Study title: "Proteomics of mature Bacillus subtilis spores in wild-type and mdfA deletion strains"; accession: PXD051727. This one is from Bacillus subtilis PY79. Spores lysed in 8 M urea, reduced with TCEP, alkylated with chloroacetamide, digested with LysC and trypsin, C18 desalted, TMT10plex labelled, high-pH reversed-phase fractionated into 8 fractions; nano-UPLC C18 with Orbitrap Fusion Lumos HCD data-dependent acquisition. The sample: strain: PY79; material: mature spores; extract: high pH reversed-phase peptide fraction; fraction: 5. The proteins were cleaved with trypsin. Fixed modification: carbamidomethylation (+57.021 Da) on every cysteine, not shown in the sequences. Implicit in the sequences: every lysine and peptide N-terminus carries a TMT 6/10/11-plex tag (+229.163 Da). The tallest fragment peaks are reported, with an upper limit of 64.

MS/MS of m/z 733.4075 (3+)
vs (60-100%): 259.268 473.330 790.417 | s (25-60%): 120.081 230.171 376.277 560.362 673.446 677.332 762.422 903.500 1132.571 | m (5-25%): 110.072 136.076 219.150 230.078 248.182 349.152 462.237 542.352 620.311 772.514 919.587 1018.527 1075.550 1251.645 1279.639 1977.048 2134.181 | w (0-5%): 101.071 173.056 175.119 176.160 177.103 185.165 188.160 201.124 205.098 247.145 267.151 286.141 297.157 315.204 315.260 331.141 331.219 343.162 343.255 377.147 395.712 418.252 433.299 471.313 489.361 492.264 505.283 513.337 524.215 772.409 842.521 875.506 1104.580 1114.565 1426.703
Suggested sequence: TSSDGIIN(+0.98)GGFFVLSPK - confident, 99%
Modified residues: deamidation on N8; Measured neutral mass: 2197.201 Da; Stretches of unproven order: none
Explained peaks: 120.081 imm(F), 173.056 internal-DG, 177.103 internal-GF-CO, 201.124 internal-LS, 205.098 internal-GF, 219.150 internal-FV-CO, 230.078 internal-N(+0.98)GG, 230.171 cleaved tag, 247.145 internal-FV, 286.141 internal-DGI, 331.219 b1, 343.162 internal-IN(+0.98)GG, 376.277 y1, 377.147 internal-N(+0.98)GGF, 418.252 b2, 473.330 y2, 505.283 b3, 542.352 y3-H2O, 560.362 y3, 620.311 b4, 673.446 y4, 677.332 b5, 762.422 a6, 772.409 b6-H2O, 772.514 y5, 790.417 b6, 875.506 a7, 903.500 b7, 919.587 y6, 1018.527 b8, 1075.550 b9, 1104.580 a10, 1114.565 b10-H2O, 1132.571 b10, 1251.645 a11, 1279.639 b11, 1426.703 b12